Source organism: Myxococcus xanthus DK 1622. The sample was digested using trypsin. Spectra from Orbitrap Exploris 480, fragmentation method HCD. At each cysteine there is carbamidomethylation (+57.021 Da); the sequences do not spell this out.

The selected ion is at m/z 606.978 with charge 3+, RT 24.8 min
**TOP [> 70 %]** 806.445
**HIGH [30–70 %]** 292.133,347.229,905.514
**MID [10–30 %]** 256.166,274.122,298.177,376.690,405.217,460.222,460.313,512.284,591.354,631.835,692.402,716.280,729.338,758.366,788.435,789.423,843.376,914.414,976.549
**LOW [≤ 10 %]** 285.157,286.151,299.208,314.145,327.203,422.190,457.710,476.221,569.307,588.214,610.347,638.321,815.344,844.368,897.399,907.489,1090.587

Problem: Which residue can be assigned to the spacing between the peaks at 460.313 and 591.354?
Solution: Observed 131.041, residue mass 131.040, matched to methionine (M).

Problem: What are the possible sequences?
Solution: {"VVGAGGAGCNAVNTMILSK": "near certain, 99%"}

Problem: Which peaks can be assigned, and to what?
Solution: y3 347.229, y4 460.313, y5 591.354, y6 692.402, y7 806.445, y8 905.514, y9 976.549, y10 1090.587, b3 256.166, b4 327.203, b7 512.284, b8 569.307, b9 729.338, b10 843.376, b11 914.414, y7-H2O 788.435, y7-NH3 789.423, a4 299.208, int NAV 285.157, int NTMI 460.222

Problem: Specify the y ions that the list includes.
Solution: y3, y4, y5, y6, y7, y8, y9 and y10.